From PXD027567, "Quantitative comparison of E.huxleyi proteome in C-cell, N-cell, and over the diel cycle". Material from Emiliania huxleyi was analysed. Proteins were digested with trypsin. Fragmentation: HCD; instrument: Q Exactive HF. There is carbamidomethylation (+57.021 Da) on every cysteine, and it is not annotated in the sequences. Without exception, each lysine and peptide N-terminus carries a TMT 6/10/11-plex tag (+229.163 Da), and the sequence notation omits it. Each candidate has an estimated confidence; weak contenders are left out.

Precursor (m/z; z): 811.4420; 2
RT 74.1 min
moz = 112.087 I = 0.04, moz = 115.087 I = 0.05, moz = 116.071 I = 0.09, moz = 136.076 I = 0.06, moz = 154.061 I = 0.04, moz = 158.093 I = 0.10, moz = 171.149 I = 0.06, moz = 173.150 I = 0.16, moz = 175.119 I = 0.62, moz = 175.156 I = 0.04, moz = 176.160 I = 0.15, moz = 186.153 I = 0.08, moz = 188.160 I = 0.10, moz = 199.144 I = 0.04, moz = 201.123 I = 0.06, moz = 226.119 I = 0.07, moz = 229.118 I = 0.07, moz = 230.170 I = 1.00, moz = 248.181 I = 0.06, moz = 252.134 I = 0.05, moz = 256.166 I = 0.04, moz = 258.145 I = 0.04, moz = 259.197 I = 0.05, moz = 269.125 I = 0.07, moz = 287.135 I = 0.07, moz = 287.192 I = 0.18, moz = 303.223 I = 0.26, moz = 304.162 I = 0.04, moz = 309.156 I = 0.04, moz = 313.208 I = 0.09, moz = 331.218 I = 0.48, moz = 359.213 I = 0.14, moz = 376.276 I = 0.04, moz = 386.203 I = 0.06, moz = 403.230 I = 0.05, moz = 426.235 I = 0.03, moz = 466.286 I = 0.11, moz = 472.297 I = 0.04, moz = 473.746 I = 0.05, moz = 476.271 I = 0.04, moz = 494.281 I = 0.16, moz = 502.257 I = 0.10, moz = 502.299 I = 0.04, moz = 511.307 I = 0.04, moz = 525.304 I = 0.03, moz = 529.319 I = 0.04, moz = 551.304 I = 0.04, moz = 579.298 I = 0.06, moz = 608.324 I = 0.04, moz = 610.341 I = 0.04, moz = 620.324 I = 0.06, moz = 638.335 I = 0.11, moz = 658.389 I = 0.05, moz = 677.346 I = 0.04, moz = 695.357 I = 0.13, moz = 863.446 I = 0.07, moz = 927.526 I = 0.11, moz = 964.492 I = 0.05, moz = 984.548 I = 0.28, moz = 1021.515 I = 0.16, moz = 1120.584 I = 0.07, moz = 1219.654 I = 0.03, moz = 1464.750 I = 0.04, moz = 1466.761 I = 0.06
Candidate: none found
Measured neutral mass: 1620.869 Da